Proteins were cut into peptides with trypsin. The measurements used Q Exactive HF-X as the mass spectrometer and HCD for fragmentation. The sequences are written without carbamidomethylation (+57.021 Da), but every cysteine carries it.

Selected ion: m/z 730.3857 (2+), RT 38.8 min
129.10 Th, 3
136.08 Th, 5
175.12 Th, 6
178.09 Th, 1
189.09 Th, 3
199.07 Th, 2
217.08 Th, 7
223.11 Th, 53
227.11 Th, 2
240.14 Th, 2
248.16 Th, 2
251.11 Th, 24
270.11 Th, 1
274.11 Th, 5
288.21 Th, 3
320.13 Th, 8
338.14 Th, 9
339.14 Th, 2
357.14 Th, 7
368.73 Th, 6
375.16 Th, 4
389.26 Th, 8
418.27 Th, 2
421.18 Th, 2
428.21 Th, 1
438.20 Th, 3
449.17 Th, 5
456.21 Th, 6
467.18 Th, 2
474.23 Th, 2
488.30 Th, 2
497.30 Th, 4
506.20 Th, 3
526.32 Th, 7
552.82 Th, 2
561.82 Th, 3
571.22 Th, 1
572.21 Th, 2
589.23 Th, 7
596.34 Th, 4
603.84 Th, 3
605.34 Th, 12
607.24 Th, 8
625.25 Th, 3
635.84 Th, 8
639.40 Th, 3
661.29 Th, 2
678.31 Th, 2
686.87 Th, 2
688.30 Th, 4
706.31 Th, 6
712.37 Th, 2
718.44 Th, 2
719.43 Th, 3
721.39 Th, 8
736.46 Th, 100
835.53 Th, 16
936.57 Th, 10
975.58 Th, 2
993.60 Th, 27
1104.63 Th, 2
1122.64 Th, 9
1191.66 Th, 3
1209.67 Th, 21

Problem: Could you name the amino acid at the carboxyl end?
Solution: Residue: arginine (R).

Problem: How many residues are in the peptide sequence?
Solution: Residues: 13.

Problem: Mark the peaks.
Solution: [(175.12, "y1 +R"), (288.21, "y2 +L"), (389.26, "y3 +T"), (526.32, "y4 +H"), (639.40, "y5 +L"), (736.46, "y6 +P"), (368.73, "y6^2"), (835.53, "y7 +V"), (418.27, "y7^2"), (936.57, "y8 +T"), (993.60, "y9 +G"), (497.30, "y9^2"), (1122.64, "y10 +E"), (561.82, "y10^2"), (1209.67, "y11 +S"), (605.34, "y11^2"), (686.87, "y12^2 +Y"), (251.11, "b2 +SY"), (338.14, "b3 +S"), (467.18, "b4 +E"), (625.25, "b6 +GT"), (718.44, "y6-H2O"), (719.43, "y6-NH3"), (975.58, "y9-H2O"), (488.30, "y9-H2O^2"), (1104.63, "y10-H2O"), (552.82, "y10-H2O^2"), (1191.66, "y11-H2O"), (596.34, "y11-H2O^2"), (320.13, "b3-H2O"), (449.17, "b4-H2O"), (506.20, "b5-H2O"), (607.24, "b6-H2O"), (706.31, "b7-H2O"), (223.11, "a2"), (721.39, "prec-H2O^2"), (189.09, "internal-SE-CO"), (199.07, "internal-SE-H2O"), (217.08, "internal-SE"), (274.11, "internal-SEG"), (375.16, "internal-SEGT"), (136.08, "imm. Y")]

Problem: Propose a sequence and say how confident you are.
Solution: SYSEGTVPLHTLR, 90%

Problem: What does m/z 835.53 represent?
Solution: Ion y7 is the peak at m/z 835.53: the last 7 residues (VPLHTLR), charge 1+.